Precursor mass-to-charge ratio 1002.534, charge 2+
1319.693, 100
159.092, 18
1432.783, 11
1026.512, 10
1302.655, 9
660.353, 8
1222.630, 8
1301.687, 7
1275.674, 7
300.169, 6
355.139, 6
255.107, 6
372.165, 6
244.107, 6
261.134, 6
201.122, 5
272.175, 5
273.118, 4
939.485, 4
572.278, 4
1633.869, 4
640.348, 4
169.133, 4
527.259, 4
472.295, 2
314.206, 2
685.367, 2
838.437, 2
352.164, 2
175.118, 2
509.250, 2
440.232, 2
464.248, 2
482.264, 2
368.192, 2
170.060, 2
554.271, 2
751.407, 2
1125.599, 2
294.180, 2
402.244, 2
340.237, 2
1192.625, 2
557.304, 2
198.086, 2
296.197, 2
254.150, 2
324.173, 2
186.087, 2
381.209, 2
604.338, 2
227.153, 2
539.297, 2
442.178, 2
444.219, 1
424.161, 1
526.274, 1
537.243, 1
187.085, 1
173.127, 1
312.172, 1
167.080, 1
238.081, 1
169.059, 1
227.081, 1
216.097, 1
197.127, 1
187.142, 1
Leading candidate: WGQSLLPPVSTSFTTGGLR, 99%
Modifications: none
Chemical formula: C91H142N24O27
Calculated monoisotopic mass: 2003.0476 Da
Explained intensity: 75%
Cleavages seen: 13 of 18
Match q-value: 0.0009
Neutral mass: 2003.053 Da
Peptide ends: one end was not made by the enzyme
Residues whose order the peaks leave open: W1-G2, S4-L5, G16-L18
Marked peaks: 159.092 imm. W; 169.133 int PV-CO; 173.127 int SL-CO; 175.118 y1; 186.087 int GQ; 197.127 int PV; 198.086 int QS-H2O; 201.122 int SL; 216.097 int QS; 244.107 b2; 255.107 int GQS-H2O; 273.118 int GQS; 294.180 int PPV; 296.197 int SLL-H2O; 314.206 int SLL; 355.139 b3-NH3; 372.165 b3; 381.209 int PPVS; 402.244 y4; 554.271 b5-H2O; 572.278 b5; 604.338 y6; 660.353 y13 2+; 685.367 b6; 751.407 y7; 838.437 y8; 939.485 y9; 1026.512 y10; 1125.599 y11; 1222.630 y12; 1301.687 y13-H2O; 1302.655 y13-NH3; 1319.693 y13; 1432.783 y14

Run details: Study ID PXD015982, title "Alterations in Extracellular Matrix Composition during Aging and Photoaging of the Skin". The sample derives from Homo sapiens. Recorded for this sample: material: skin, inner arm (sun-protected). Peptides were produced with trypsin as the protease. Mass spectrometer used: LTQ Orbitrap Velos.